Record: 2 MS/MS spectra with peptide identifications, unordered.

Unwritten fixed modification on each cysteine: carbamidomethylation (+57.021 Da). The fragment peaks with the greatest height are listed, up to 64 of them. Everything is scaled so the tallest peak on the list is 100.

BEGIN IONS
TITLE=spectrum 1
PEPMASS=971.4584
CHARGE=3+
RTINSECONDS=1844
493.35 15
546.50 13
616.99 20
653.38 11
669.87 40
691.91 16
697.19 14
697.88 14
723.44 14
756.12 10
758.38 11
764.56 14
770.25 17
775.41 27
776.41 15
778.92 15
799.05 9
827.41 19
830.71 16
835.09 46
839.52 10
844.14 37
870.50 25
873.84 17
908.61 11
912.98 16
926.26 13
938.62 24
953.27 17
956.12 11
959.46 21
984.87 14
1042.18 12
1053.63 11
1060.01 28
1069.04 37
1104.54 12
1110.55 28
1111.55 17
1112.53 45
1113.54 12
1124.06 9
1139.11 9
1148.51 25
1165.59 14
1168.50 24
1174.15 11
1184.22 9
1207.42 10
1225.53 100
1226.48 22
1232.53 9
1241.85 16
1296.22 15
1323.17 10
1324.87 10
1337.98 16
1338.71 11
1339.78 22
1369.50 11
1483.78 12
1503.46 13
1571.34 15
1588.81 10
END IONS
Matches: {"NGQYIGKYQLSASYLN(+0.98)GDYSAANQER selected as M+1": 0.85}
Peak annotations: 1225.53 y11 | 835.09 b15-H2O 2+ | 1112.53 b20 2+ | 669.87 y12 2+ | 844.14 b15 2+ | 1069.04 b19 2+ | 1110.55 y10 | 1060.01 b19-H2O 2+ | 775.41 y7 | 1148.51 b21 2+ or b10-NH3 | 1168.50 y21 2+ | 1226.48 y11 isotope | 1111.55 y10 isotope | 873.84 y16 2+ | 830.71 y15 2+ | 776.41 y7 isotope | 1165.59 b10 | 1338.71 y12 | 1053.63 y9 | 758.38 y7-NH3 | 1369.50 b25 2+ | 1588.81 y14 | 1139.11 b21-H2O 2+

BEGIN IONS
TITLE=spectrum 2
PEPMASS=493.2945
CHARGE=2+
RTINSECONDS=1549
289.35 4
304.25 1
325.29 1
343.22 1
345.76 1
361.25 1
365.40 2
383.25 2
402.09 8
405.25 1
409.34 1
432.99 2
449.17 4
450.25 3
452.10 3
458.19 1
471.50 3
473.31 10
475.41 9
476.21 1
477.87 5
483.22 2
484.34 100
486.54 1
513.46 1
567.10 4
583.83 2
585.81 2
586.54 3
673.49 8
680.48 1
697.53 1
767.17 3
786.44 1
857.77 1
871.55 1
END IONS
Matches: {"QALSLAINR": 0.99}
Peak annotations: 484.34 precursor-H2O 2+ | 473.31 y4 | 402.09 y3 | 673.49 y6 | 289.35 y2 | 586.54 y5

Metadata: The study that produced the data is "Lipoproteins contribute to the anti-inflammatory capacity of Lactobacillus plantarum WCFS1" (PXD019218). Derived from Lactiplantibacillus plantarum WCFS1. Culture supernatant proteins TCA-precipitated, SDS-PAGE, five gel slices per sample, in-gel trypsin digestion, C18 cleanup, nanoLC (EASY-nLC) on LTQ Orbitrap XL, label-free quantitation. Sample conditions: strain: WCFS1; material: culture supernatant proteins; medium: chemically defined medium; extract: TCA precipitation, SDS-PAGE gel slices; genotype: wild type; fraction: gel slice 3. The digestion used trypsin. Fragmentation | CID. Fragment tolerance: 0.5 m/z.